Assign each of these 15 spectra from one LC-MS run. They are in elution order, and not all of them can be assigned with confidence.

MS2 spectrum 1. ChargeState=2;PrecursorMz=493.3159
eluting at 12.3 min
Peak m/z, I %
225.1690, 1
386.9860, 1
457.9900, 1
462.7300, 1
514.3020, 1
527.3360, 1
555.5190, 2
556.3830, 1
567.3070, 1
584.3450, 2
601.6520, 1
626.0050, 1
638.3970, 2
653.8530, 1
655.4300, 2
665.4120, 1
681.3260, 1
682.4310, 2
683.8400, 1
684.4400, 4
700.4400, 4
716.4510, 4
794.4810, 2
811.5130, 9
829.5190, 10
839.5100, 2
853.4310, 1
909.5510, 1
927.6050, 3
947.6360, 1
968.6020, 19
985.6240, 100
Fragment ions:
ion	m/z
b6	584.3450
b7-H2O	665.4120
y7	716.4510
b8-NH3	794.4810
b8	811.5130
y8	829.5190
prec	985.6240
Peptide call: RLGSVAVKR
ID confidence: 0.90

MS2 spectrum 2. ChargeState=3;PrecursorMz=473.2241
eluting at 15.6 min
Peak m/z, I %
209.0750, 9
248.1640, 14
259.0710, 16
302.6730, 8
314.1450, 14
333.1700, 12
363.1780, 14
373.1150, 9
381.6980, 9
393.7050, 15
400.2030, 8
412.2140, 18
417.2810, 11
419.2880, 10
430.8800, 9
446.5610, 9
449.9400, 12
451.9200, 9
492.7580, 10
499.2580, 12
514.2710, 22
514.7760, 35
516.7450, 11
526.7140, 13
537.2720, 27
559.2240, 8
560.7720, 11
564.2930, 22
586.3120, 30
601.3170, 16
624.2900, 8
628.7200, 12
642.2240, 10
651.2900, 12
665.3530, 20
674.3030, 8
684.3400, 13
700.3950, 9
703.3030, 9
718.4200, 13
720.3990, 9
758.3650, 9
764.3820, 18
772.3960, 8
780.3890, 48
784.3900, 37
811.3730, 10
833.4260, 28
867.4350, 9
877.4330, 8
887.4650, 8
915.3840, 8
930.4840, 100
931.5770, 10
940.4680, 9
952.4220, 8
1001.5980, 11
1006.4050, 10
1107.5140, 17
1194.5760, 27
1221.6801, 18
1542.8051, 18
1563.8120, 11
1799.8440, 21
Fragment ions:
ion	m/z
y2	248.1640
b2-H2O	259.0710
b3-H2O	373.1150
y9 2+	514.2710
y6-H2O	700.3950
y6	718.4200
y7	833.4260
y8	930.4840
Peptide call: EM(ox)NPPDNIKDTK
ID confidence: 0.90

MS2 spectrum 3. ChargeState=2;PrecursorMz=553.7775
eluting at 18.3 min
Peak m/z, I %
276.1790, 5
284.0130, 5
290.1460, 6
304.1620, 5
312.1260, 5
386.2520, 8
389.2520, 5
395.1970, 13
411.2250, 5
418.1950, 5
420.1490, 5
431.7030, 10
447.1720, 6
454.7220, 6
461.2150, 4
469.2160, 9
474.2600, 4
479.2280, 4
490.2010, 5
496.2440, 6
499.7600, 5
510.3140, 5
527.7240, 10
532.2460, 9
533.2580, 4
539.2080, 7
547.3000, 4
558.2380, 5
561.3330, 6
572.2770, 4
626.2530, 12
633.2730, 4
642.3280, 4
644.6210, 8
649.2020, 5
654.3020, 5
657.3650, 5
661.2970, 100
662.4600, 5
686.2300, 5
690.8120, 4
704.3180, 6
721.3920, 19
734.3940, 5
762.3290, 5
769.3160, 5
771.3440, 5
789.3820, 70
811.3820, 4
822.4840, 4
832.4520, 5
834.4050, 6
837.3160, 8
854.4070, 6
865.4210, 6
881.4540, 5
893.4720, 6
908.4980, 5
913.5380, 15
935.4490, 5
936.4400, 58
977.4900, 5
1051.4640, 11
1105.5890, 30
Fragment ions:
ion	m/z
y2	304.1620
LFK internal	389.2520
y6 2+	395.1970
y4	532.2460
y5	661.2970
y6	789.3820
y7	936.4400
Peptide call: GLFKENNER
ID confidence: 0.75

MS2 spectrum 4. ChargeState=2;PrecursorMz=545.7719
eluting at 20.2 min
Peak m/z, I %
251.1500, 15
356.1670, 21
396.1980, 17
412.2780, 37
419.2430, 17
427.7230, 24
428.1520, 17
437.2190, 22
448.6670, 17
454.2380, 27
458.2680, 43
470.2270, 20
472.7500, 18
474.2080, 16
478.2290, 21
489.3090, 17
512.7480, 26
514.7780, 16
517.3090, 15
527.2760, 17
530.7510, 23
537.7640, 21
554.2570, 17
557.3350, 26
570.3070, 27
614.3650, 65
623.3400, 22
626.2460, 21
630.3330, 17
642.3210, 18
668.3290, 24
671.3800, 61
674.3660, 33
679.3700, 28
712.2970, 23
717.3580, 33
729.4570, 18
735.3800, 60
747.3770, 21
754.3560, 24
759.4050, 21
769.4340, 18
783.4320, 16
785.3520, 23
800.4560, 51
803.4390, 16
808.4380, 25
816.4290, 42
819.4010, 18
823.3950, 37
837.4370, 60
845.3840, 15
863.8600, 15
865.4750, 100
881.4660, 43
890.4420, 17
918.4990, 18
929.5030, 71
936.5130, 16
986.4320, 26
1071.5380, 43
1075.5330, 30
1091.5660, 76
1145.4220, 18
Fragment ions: nothing assigned
Peptide call: unassigned

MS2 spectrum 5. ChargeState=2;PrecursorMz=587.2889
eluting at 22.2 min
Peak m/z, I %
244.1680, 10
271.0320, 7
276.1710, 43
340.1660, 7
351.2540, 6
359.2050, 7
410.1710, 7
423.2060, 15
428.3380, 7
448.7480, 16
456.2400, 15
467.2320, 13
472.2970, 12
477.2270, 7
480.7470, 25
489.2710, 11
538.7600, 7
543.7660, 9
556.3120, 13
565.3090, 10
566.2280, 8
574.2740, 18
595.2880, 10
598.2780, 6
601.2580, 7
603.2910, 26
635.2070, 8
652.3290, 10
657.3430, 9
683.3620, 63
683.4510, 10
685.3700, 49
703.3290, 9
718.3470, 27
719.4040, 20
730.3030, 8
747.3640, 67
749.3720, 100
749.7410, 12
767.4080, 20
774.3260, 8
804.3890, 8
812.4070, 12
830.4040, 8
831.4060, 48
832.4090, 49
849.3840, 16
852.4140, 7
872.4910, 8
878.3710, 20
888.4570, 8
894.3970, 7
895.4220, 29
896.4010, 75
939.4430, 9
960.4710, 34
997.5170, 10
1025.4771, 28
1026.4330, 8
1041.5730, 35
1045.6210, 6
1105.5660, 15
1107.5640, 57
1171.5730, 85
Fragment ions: nothing assigned
Peptide call: unknown

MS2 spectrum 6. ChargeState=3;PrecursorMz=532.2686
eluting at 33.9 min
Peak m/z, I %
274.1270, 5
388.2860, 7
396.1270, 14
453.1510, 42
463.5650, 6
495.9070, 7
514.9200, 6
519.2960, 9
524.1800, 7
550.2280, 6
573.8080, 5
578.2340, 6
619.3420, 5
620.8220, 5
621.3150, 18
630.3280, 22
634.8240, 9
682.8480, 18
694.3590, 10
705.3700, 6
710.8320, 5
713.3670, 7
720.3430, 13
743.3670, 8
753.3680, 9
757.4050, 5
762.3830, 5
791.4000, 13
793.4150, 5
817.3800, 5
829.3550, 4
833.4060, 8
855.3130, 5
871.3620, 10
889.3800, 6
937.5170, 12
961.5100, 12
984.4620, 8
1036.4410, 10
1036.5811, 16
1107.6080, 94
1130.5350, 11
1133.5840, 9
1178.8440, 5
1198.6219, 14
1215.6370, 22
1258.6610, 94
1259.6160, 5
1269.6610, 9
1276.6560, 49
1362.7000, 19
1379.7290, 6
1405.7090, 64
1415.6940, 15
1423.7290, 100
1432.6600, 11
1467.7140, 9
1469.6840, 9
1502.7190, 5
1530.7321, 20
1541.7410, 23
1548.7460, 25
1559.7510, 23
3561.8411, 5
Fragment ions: nothing assigned
Peptide call: no reliable match

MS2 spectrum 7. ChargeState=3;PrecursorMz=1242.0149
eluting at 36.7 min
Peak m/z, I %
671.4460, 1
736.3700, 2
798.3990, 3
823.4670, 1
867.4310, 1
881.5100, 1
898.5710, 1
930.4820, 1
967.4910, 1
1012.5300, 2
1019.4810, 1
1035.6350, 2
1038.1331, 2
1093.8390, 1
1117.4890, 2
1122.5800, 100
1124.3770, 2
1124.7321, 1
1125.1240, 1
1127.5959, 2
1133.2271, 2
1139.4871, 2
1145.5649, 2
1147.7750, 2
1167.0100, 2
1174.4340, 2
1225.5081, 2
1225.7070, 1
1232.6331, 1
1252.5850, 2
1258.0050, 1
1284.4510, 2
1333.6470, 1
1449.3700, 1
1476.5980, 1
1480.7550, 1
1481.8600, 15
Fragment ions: nothing assigned
Peptide call: unassigned

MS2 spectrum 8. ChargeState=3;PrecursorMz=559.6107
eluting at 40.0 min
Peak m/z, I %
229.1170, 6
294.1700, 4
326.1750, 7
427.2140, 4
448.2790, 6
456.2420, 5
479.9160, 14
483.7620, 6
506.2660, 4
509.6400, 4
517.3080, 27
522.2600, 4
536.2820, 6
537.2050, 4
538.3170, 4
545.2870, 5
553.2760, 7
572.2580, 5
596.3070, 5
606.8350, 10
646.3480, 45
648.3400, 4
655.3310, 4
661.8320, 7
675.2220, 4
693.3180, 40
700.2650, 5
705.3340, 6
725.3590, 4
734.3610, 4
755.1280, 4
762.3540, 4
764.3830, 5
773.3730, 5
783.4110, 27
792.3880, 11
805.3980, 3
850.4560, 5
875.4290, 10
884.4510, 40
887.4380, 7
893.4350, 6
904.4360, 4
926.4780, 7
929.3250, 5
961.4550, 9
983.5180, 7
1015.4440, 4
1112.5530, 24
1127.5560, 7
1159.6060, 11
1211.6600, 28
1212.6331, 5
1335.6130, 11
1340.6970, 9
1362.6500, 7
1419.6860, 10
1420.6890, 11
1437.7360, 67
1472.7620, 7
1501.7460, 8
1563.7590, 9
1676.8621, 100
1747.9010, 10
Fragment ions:
ion	m/z
EV internal	229.1170
y12 3+	479.9160
y8-NH3 2+	483.7620
y4	517.3080
b10-NH3 2+	572.2580
y5	646.3480
PEVEVT internal	655.3310
y11-H2O 2+	661.8320
y6	783.4110
y7	884.4510
y8	983.5180
y9	1112.5530
y10	1211.6600
y11	1340.6970
y12-NH3	1420.6890
y12	1437.7360
Peptide call: (pyro)-QQPEVEVTHETLQR
ID confidence: 0.99

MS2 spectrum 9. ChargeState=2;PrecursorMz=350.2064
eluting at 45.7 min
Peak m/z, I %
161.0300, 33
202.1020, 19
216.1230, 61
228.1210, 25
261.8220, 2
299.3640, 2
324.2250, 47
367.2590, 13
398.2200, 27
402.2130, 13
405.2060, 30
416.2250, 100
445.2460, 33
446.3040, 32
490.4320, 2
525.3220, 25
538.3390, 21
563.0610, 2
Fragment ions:
ion	m/z
y4-H2O	398.2200
y4	416.2250
Peptide call: AVLGSPR
ID confidence: 0.35

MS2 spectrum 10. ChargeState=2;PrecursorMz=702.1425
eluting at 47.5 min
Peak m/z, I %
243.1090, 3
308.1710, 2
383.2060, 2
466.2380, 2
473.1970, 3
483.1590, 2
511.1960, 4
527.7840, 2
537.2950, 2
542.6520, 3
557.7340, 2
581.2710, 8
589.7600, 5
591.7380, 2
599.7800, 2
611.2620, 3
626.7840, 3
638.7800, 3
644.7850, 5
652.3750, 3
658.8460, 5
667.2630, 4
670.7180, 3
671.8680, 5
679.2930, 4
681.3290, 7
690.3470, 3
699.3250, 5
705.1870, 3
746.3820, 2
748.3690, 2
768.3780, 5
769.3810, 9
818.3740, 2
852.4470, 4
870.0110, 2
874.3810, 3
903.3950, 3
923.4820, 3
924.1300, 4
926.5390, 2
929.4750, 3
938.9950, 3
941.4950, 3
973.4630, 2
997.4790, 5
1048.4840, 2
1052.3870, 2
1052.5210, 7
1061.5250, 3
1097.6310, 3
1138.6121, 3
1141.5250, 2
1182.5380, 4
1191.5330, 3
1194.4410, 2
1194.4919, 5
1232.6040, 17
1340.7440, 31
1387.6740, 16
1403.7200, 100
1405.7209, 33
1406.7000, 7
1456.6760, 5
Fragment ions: nothing assigned
Peptide call: no peptide assigned

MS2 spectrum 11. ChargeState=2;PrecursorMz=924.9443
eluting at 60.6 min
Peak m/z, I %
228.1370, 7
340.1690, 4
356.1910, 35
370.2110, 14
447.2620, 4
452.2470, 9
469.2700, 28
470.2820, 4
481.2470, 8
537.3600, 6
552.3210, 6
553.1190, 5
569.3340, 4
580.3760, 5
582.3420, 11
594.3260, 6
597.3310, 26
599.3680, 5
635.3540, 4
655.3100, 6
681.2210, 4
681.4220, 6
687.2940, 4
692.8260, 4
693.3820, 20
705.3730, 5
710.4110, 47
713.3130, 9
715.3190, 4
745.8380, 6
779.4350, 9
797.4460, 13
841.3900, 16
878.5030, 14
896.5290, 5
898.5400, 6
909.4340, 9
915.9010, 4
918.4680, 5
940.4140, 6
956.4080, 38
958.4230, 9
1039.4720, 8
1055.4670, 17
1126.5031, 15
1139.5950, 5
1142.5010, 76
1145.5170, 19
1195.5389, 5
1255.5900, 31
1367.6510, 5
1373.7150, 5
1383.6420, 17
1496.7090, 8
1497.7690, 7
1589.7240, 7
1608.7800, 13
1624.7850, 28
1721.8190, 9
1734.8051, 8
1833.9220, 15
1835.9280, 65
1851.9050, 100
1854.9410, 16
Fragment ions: nothing assigned
Peptide call: none found

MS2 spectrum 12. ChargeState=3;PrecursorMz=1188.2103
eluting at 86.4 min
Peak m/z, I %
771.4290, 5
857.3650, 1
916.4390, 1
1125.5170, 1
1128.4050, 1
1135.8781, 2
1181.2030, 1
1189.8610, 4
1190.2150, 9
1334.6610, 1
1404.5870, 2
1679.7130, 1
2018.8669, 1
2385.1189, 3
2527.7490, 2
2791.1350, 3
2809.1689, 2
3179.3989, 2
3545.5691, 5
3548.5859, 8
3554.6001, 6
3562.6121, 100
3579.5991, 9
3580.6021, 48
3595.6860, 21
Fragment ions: nothing assigned
Peptide call: unassigned

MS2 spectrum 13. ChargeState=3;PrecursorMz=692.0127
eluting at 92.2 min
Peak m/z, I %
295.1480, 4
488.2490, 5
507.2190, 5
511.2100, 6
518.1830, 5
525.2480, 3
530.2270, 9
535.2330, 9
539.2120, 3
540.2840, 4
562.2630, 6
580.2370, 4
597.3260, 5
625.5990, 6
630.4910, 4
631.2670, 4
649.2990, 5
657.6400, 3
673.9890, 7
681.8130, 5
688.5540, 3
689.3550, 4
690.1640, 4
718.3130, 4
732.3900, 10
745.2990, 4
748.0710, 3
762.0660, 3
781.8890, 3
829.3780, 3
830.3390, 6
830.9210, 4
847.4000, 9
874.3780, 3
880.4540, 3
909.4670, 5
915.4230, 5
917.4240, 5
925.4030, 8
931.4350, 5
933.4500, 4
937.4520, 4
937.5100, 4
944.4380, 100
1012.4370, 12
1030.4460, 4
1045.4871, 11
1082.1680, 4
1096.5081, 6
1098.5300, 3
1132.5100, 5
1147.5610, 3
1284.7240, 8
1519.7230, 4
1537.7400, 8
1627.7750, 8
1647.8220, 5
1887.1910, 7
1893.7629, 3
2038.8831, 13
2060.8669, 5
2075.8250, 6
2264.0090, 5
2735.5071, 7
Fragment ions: nothing assigned
Peptide call: none found

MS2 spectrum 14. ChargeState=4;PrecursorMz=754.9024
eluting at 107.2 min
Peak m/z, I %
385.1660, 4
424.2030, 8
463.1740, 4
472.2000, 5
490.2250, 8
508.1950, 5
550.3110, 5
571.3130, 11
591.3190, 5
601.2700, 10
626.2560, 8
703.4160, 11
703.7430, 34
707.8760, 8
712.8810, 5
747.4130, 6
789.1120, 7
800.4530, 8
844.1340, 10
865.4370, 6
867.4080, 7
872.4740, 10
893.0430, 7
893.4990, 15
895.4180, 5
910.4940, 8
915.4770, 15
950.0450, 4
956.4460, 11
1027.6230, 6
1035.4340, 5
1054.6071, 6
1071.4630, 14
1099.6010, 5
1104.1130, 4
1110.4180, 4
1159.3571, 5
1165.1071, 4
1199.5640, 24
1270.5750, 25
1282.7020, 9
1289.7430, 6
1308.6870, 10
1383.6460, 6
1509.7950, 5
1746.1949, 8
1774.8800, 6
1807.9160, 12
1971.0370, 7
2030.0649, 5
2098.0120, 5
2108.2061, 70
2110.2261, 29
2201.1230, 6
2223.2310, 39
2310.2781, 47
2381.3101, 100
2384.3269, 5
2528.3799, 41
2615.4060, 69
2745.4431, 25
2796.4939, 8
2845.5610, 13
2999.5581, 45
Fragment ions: nothing assigned
Peptide call: no peptide assigned

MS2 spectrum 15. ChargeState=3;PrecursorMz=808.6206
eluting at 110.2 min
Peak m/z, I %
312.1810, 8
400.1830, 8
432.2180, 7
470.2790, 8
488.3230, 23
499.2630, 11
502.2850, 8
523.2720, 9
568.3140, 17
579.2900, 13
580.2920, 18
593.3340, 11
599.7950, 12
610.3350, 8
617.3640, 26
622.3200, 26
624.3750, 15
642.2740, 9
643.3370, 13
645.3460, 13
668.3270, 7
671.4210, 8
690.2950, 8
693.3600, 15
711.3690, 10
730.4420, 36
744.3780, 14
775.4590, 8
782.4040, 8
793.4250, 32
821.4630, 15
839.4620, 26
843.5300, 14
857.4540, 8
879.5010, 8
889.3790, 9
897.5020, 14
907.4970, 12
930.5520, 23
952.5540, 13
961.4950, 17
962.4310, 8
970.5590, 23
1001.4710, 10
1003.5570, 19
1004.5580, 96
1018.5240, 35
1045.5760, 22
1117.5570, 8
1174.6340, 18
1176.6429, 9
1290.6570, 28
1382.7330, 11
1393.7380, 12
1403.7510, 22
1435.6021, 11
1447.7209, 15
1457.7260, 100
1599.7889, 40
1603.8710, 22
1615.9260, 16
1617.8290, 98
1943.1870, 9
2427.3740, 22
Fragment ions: nothing assigned
Peptide call: none found

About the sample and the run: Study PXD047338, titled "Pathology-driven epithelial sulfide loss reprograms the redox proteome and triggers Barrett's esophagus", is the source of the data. The sample was prepared from Homo sapiens. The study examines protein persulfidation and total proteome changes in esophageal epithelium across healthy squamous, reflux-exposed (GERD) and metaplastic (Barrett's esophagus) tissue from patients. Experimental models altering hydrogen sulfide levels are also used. Conditions of this sample: material: esophageal biopsy. Peptides were produced with trypsin as the protease. Mass spectrometer used: timsTOF Pro 2.